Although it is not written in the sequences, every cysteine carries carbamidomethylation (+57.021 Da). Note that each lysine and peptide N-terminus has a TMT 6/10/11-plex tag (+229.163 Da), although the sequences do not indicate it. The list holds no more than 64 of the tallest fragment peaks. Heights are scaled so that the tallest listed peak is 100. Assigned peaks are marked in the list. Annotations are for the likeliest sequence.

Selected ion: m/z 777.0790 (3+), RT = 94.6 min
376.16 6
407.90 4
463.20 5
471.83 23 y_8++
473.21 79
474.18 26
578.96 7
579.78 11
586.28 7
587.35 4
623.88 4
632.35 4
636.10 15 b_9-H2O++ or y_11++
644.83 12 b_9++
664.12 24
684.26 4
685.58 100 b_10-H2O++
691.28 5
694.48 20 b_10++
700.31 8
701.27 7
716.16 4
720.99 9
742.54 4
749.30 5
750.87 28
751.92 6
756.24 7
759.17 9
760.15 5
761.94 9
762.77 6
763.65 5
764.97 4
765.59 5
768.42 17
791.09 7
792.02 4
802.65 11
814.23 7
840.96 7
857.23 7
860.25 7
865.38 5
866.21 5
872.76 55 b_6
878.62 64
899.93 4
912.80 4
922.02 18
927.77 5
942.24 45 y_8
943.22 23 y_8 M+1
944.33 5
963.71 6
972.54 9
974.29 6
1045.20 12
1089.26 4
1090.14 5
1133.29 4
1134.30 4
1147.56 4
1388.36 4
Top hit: SELVITWETVPEELQNGR [strong, 90%]
PTMs: only the fixed ones; Calculated mass: 2328.2164 Da; Precursor mass error: -0.5 ppm; Explained intensity: 35%; Cleavages seen: 3 of 17; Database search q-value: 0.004; Organism: Mus musculus; Neutral mass: 2328.215 Da

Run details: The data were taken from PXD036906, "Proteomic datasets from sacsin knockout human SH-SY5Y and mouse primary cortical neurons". Material from Mus musculus was analysed. Proteins were cut into peptides with trypsin. Fragment ions were generated by CID. Fragment m/z values are accurate only to about 0.5.